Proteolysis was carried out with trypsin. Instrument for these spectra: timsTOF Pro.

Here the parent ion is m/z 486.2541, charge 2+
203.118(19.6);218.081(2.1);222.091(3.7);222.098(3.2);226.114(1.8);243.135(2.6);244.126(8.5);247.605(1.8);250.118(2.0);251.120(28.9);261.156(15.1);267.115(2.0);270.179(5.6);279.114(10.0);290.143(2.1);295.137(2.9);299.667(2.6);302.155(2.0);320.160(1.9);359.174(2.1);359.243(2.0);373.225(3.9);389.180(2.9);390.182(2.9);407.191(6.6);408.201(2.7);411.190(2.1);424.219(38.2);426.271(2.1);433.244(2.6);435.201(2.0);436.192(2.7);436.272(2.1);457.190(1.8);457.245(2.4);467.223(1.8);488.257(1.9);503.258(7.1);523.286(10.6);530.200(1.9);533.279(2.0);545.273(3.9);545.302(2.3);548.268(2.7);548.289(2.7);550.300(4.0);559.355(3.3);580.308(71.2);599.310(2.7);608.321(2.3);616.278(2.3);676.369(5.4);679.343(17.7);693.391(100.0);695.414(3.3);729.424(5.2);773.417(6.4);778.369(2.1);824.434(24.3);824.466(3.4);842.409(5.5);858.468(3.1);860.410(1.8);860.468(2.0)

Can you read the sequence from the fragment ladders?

Taking the precursor at m/z 486.2541 with its charge of 2+, we get a neutral mass of 970.494 Da.

The y ladder begins at 19.018 (water plus a proton) and is read from the C-terminus:
y2 261.156: +242.138 = perhaps E + L/I, or K + N (order unknown)
y3 424.219: +163.063 = Y
y4 523.286: +99.067 = V
y5 580.308: +57.022 = G
y6 693.391: +113.083 = L/I
y7 824.434: +131.043 = M
Last y ion to whole peptide (MH+): 147.07 = F

b series | from N-terminus | start H+ (1.007):
b2 279.114: +278.107 = perhaps D + Y, or F + M (order unknown)
b? 548.289: +269.175 = perhaps L/I + R (order unknown)
From the last b ion to the whole peptide (MH+, less water): 405.20 = an unresolved gap

Together the steps give FMLGVY<gap 242.138>, with each open stretch written as its mass. Read L as L or I.

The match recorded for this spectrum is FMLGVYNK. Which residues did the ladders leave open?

NK weighs 242.138, for the gap of 242.138.
Total: 970.495 Da calculated, 970.494 Da from the precursor.

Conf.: 99%
What each peak is:
- y2, 261.156
- y3, 424.219
- y4, 523.286
- y5, 580.308
- y6, 693.391
- y7, 824.434
- b2, 279.114
- b5, 548.289
- y2-NH3, 244.126
- y3-NH3, 407.191
- y6-NH3, 676.369
- a2, 251.120
- internal LGV, 270.179
- internal MLG, 302.155
- internal GVY, 320.160
- internal LGVY, 433.244